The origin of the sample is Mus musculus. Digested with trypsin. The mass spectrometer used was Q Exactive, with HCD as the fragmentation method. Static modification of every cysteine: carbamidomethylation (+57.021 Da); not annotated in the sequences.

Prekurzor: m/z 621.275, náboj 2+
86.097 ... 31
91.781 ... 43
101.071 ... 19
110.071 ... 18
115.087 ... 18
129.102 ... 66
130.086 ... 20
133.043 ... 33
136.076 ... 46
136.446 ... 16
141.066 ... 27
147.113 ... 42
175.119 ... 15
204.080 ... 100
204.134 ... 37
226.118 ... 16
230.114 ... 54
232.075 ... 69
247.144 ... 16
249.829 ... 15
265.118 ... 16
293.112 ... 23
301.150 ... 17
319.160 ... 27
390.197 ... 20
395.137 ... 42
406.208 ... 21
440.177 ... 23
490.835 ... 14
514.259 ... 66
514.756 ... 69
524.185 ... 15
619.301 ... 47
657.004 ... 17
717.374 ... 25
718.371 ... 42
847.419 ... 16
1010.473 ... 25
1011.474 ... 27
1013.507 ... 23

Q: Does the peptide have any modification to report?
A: Yes. Mods: deamidation on N9.

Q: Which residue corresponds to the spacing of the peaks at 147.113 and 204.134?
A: Between the peaks lies a gap of 57.021, matching glycine (G), for which the residue mass is 57.021.

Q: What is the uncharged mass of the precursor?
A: Evaluating 2 × (m/z − 1.00728) gives 1240.535 Da.

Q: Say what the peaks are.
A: 204.08 a2, 232.08 b2, 129.10 y1-H2O, 230.11 TQ internal, 619.30 y6, 136.08 Imm-Y, 718.37 y7, 147.11 y1, 395.14 b3, 204.13 y2, 133.04 a1, 1011.47 y9 iso1, 319.16 y3, 1010.47 y9, 293.11 YE internal, 130.09 y1-NH3, 390.20 y4, 101.07 Imm-Q, 301.15 y6-H2O++, 265.12 YE-CO internal, 847.42 y8, 524.19 b4

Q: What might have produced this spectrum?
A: CAYEVTQAN[Deamidated]GK (prob. 99%)